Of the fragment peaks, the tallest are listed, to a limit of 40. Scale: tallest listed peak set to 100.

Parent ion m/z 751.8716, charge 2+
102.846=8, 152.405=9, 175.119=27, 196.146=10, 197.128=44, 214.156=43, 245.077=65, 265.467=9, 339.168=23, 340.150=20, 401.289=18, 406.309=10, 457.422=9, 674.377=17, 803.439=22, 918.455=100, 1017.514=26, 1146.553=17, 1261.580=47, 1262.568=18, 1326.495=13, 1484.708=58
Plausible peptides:
#1 QLDEVDEASDIIR [very high]
PTMs: none; Calculated monoisotopic mass: 1501.7260 Da; Error: +1.7 ppm; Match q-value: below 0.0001; Source protein: Putative endonuclease MutS2 (mutSB, P94545); Position in protein: 46-58; Taxon: Bacillus subtilis; Observed mass: 1501.729 Da; Stretches of unproven order: Q1-L2, A8-D10
Peaks accounted for:
918.455 → y8
245.077 → DE internal
1261.580 → y11
214.156 → a2
175.119 → y1
1017.514 → y9
339.168 → b3-H2O
803.439 → y7
340.150 → b3-NH3
401.289 → y3
674.377 → y6
1146.553 → y10

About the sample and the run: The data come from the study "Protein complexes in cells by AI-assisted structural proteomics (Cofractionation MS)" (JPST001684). Sample source (organism): Bacillus subtilis subsp. subtilis str. 168. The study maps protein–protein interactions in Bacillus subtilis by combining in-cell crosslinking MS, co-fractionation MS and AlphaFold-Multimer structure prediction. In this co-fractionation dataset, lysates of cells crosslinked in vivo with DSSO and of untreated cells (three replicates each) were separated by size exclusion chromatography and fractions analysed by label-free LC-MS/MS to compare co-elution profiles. Conditions of this sample: strain: 168. The peptides result from digestion with trypsin. The instrument used was Q Exactive.